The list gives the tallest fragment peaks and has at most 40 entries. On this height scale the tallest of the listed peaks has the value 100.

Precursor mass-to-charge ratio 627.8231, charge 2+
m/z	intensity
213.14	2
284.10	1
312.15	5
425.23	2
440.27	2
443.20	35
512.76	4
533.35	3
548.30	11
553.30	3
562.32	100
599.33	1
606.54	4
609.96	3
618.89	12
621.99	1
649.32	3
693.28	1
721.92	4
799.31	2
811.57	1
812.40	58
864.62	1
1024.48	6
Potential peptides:
1) (+229.16)-SSGTSYPDVL, very likely
Mods: a TMT 6/10/11-plex tag on the N-terminus
Formula: C52[13C]4H88N11[15N]O20
Theoretical neutral mass: 1253.6342 Da
Mass error: -2.1 ppm
Specificity: one end was not made by the enzyme
Annotation:
| m/z | ion |
|---|---|
| 443.20 | y4 |
| 562.32 | b4 |
| 649.32 | b5 |
| 812.40 | b6 |
| 1024.48 | b8 |
| 213.14 | y2-18 |
| 425.23 | y4-18 |
| 618.89 | precursor-18^2 |

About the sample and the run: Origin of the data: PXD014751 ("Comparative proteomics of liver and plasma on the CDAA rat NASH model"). The sample originates from Rattus norvegicus. Rats were fed a choline-deficient L-amino acid-defined (CDAA) diet with cholesterol to induce NASH or a choline-supplemented (CSAA) control diet, and liver and plasma were profiled by TMT proteomics at 12 weeks to find fibrosis-predictive plasma biomarkers. Healthy and diseased animals were distributed equally across TMT plexes, and the results were integrated with liver RNA-Seq and histology. Sample details: strain: Han Wistar (RjHan:WI); time: 12 weeks on diet; diet: CDAA and CSAA animals mixed in one TMT plex. Proteolytic enzyme: trypsin. MS/MS on Orbitrap Fusion Lumos, fragmentation by CID. Low-resolution MS/MS; allow 0.5 m/z on fragment masses.